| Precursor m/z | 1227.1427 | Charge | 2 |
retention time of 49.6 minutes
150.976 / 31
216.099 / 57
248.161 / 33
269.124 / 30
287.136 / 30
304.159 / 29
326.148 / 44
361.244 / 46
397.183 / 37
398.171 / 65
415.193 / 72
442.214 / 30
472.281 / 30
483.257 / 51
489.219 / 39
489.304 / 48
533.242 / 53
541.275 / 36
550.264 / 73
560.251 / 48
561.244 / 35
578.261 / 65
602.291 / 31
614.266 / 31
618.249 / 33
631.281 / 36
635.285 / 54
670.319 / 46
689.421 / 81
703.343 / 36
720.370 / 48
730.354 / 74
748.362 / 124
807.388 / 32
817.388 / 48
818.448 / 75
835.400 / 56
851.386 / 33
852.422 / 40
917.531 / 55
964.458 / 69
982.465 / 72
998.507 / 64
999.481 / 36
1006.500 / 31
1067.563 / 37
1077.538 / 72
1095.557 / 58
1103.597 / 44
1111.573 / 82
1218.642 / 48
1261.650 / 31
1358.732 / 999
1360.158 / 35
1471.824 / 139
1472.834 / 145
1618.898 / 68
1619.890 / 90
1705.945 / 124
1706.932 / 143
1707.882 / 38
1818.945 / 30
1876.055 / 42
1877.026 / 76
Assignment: GASQAYGLSFIPGTWVESIQITK
P(correct): 0.99
Mods: none; Calculated mass: 2452.2638 Da; Error: +2.9 ppm; Bond coverage: 15 of 22; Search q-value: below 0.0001; Organism: Cellulophaga lytica; Precursor neutral mass: 2452.271 Da; Order not fixed by the main ion series: G1-S3, Q4-A5, P12-T14, S18-I19, T22-K23
Annotated peaks: 216.099 b3, 248.161 y2, 269.124 internal ASQ-H2O, 287.136 internal ASQ, 326.148 b4-H2O, 361.244 y3, 397.183 b5-H2O, 398.171 b5-NH3, 415.193 b5, 472.281 y4-NH3, 489.304 y4, 541.275 internal PGTWV, 550.264 a6, 560.251 b6-H2O, 578.261 b6, 618.249 b7-NH3, 635.285 b7, 670.319 internal PGTWVE, 689.421 y6, 720.370 a8, 730.354 b8-H2O, 748.362 b8, 817.388 b9-H2O, 818.448 y7, 835.400 b9, 917.531 y8, 964.458 b10-H2O, 982.465 b10, 1077.538 b11-H2O, 1095.557 b11, 1103.597 y9, 1218.642 p-NH3++, 1358.732 y12, 1471.824 y13, 1472.834 y13 iso1, 1618.898 y14, 1619.890 y14 iso1, 1705.945 y15, 1876.055 y17

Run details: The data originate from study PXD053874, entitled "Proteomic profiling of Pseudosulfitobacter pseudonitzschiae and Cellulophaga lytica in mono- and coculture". Species listed for the study: Cellulophaga lytica and Pseudosulfitobacter pseudonitzschiae. Conditions of this sample: material: cells from agar colonies; medium: RMAR agar (1.2% agar). Digestion of the proteins employed trypsin. Mass spectrometer: Orbitrap Exploris 480. Fragmentation method: HCD.